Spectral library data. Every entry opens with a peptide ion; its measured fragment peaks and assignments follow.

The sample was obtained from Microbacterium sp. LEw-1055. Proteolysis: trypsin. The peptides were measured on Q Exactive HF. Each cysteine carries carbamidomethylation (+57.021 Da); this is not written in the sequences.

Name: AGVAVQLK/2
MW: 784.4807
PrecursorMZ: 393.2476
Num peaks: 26
55.055 4
60.045 4
70.066 16
72.081 100 imm(V)
84.045 7 imm(Q-NH3)
84.082 14 imm(K-NH3)
86.097 60 imm(L/I)
101.071 14 a2
120.081 5
129.066 7 b2
129.102 33 y1-H2O
130.087 14 y1-NH3
143.118 5 int(VA-CO)
147.113 18 y1
149.024 4
150.027 6
157.097 4 int(GV)
171.113 5 int(VA)
173.129 6
175.119 8
183.075 5
228.135 6 b3
260.196 13 y2
297.156 5
299.170 12 b4
558.361 5 y5
Confidence in the match: 99%

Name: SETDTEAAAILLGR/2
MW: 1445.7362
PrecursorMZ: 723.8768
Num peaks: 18
154.050 17
171.076 16
175.118 32 y1
189.087 96 a2
217.082 100 b2
231.098 15 int(ET)
232.141 20 y2
318.129 16 b3
345.225 15 y3
458.308 45 y4
571.395 12 y5
642.427 45 y6
713.466 61 y7
784.510 77 y8
913.541 22 y9
1014.597 18 y10
1129.603 18 y11
1230.663 14 y12
Confidence in the match: 99%

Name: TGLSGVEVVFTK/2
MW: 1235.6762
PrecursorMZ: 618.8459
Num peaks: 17
86.097 100 imm(L/I)
95.898 5
120.081 23 imm(F)
129.102 8 y1-H2O
131.082 5 a2
159.076 16 b2
175.119 6
190.521 5
199.107 7
201.121 4 int(LS)
227.103 5
248.159 5 y2
288.200 5
395.230 7 y3
494.302 5 y4
722.397 5 y6
965.531 8 y9
Confidence in the match: 99%

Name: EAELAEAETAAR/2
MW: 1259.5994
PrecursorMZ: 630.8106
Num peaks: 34
87.100 10
102.055 51 a1
129.103 10
130.050 14
130.086 9
155.081 32
173.092 45 a2
175.118 35 y1
183.077 48 b2-H2O
185.091 12
197.127 8
199.180 15
201.087 59 b2
201.122 16
213.087 100
215.140 8 int(EL-CO)
218.113 9
229.117 9
243.133 11 int(EL)
312.118 32 b3-H2O
312.155 11
315.167 16
322.594 9
330.129 31 b3
418.240 30 y4
425.203 9 b4-H2O
618.320 33 y6
720.366 60
721.359 13
747.365 59 y7
818.399 49 y8
931.483 17 y9
934.451 13
1031.517 14
Confidence in the match: 90%